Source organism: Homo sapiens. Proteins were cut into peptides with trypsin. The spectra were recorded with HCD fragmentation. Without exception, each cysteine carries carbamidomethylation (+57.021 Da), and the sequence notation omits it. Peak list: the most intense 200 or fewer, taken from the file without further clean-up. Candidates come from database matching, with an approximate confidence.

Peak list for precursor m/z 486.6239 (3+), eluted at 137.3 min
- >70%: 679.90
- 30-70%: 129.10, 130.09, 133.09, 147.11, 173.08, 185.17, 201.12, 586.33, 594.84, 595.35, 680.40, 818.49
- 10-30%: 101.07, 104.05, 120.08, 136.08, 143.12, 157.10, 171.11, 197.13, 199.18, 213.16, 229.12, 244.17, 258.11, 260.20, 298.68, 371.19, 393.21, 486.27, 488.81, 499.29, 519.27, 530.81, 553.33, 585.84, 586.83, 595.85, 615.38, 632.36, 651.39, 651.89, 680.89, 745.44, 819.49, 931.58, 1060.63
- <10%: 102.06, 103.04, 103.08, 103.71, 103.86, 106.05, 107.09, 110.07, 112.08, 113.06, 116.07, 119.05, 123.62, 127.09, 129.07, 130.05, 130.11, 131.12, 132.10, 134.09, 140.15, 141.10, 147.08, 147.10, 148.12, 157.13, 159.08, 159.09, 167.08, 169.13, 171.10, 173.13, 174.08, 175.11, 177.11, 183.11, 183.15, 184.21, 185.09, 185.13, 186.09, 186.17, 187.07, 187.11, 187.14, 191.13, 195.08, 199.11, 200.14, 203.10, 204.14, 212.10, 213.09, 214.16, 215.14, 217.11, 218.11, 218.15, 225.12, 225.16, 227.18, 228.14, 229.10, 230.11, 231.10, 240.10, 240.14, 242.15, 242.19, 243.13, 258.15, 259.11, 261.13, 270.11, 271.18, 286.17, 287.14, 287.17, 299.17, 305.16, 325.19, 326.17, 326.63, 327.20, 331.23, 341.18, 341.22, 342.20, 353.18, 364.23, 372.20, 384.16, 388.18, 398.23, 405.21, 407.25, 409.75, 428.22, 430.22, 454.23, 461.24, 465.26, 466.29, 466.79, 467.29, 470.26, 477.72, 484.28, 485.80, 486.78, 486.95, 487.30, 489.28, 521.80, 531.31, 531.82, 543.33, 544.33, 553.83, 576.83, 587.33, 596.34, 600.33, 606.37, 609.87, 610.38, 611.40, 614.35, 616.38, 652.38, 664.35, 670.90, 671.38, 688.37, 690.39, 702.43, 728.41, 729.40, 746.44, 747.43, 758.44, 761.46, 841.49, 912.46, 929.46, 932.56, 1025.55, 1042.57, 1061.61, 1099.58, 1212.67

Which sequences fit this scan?
VGIQELGPRFTLK (0.99)

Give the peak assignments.
147.11 y1
260.20 y2
761.46 y6
818.49 y7
409.75 y7++
931.58 y8
466.29 y8++
1060.63 y9
530.81 y9++
594.84 y10++
651.39 y11++
679.90 y12++
157.10 b2
130.09 y1-NH3
585.84 y10-H2O++
586.33 y10-NH3++
670.90 y12-H2O++
671.38 y12-NH3++
129.10 a2
242.19 a3
299.17 int GIQ
353.18 int IQE-H2O
371.19 int IQE
428.22 int GIQE
484.28 int IQEL
101.07 imm(Q)
102.06 imm(E)
120.08 imm(F)
130.11 a2 iso1
148.12 y1 iso1
372.20 int IQE iso1
466.79 y8++ iso1
531.31 y9++ iso1
531.82 y9++ iso2
586.83 y10-NH3++ iso1
587.33 y10-NH3++ iso2
595.35 y10++ iso1
595.85 y10++ iso2
596.34 y10++ iso3
651.89 y11++ iso1
680.40 y12++ iso1
680.89 y12++ iso2
819.49 y7 iso1